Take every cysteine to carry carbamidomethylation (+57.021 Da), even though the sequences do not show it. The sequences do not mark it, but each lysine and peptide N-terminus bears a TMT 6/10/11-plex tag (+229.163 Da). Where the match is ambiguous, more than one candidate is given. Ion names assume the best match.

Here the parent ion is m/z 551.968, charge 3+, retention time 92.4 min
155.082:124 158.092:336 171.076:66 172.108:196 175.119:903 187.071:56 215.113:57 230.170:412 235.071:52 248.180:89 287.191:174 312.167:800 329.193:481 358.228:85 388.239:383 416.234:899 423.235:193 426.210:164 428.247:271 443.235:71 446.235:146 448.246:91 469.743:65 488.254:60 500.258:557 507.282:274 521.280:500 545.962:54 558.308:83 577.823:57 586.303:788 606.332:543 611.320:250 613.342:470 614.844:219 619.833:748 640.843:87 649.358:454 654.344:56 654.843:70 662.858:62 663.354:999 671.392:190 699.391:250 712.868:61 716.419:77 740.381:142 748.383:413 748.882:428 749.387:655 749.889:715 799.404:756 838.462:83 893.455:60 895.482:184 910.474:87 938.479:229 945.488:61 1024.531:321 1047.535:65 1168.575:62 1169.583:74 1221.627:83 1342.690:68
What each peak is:
* 155.082 = int. PG
* 158.092 = y1-NH3
* 171.076 = int. P[Oxidation]G
* 175.119 = y1
* 187.071 = int. GE
* 215.113 = y2-NH3
* 230.170 = tag ion
* 287.191 = b1
* 312.167 = y3-NH3
* 329.193 = y3
* 388.239 = a2
* 416.234 = b2
* 426.210 = y4-NH3
* 428.247 = b6²⁺
* 443.235 = y4
* 448.246 = b7-NH3²⁺
* 469.743 = y9-NH3²⁺
* 500.258 = y5
* 521.280 = b8²⁺
* 545.962 = precursor-H2O³⁺
* 558.308 = a4
* 577.823 = b9²⁺
* 586.303 = b4
* 606.332 = b10²⁺
* 611.320 = y12-NH3²⁺
* 613.342 = y6
* 619.833 = y12²⁺
* 654.344 = b11-H2O²⁺
* 654.843 = b11-NH3²⁺
* 663.354 = b11²⁺
* 671.392 = a5
* 699.391 = b5
* 799.404 = y8
* 838.462 = b6-NH3
* 895.482 = b7-NH3
* 938.479 = y9-NH3
* 1024.531 = b8-NH3
* 1221.627 = y12-NH3
Proposed peptide: GEP[Oxidation]GLRGEIGNPGR (leaning, 75%) or other (doubtful, 25%)
Measured neutral mass: 1652.882 Da

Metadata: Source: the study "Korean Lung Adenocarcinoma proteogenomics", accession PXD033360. In terms of species, the sample is from Homo sapiens. Conditions of this sample: material: lung tissue; clinical group: never-smoker lung adenocarcinoma without EGFR or ALK alteration; extract: tryptic peptides, high-pH reversed-phase fraction, global proteome; fraction: 19. Proteins were cut into peptides with trypsin. Instrument: Q Exactive; fragmentation: HCD.